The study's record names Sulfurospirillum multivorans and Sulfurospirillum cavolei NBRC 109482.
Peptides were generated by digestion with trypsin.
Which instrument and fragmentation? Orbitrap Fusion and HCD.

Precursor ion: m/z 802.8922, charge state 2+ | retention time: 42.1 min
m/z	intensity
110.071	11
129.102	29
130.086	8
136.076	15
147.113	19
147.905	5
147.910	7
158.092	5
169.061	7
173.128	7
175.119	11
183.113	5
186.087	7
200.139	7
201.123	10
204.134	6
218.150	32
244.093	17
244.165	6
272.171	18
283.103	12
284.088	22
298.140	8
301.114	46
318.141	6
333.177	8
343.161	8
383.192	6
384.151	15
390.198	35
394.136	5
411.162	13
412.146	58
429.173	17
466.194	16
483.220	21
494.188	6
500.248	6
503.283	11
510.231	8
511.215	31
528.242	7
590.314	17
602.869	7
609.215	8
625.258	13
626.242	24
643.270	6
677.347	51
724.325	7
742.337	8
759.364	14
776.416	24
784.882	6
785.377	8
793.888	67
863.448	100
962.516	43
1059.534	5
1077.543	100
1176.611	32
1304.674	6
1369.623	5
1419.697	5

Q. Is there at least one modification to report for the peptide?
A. No, none.

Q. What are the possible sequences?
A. QGDQVDVSVSSIGDAK
Conf.: 0.99
Other possibilities: none

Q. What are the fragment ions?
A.
ion	m/z
y1	147.113
y2	218.150
y3	333.177
y4	390.198
y5	503.283
y6	590.314
y7	677.347
y8	776.416
y9	863.448
y10	962.516
y11	1077.543
y12	1176.611
y13	1304.674
y14	1419.697
b2	186.087
b3	301.114
b4	429.173
b5	528.242
b6	643.270
b7	742.337
y1-H2O	129.102
y1-NH3	130.086
y2-H2O	200.139
y2-NH3	201.123
y11-H2O	1059.534
b2-NH3	169.061
b3-H2O	283.103
b3-NH3	284.088
b4-H2O	411.162
b4-NH3	412.146
b5-H2O	510.231
b5-NH3	511.215
b6-H2O	625.258
b6-NH3	626.242
b7-H2O	724.325
b14-H2O	1369.623
a2	158.092
a5	500.248
precursor-H2O^2	793.888
internal-DQ	244.093
internal-DQV	343.161

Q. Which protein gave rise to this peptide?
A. Flagellar P-ring protein (flgI, A0AA86AMS7, Sulfurospirillum multivorans), residues 97 to 112.

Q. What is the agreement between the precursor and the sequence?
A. The mass error is +0.6 ppm, as the calculated m/z is 802.8917.

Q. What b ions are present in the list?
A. b2, b3, b4, b5, b6 and b7.